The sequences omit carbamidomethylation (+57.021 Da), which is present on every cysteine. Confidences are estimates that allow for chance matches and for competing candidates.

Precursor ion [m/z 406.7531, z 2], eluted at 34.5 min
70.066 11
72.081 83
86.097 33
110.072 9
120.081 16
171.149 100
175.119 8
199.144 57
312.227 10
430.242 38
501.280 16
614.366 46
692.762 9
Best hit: VVLAPSAR
Confidence: 99%
Calculated monoisotopic mass: 811.4916 Da
Precursor mass error: +0.1 ppm
Neutral mass: 811.492 Da
Residues the ladder does not order: P5-A7
Matched peaks: 171.149 a2; 72.081 imm(V); 199.144 b2; 614.366 y6; 430.242 y4; 86.097 imm(L/I); 501.280 y5; 70.066 imm(P); 312.227 b3; 175.119 y1

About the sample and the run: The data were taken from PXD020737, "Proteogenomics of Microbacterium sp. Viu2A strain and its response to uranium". The sample under study is from Microbacterium sp. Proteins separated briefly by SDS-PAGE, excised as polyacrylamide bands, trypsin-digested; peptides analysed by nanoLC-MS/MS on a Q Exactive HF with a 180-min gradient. The digesting enzyme was trypsin. Instrument = Q Exactive HF.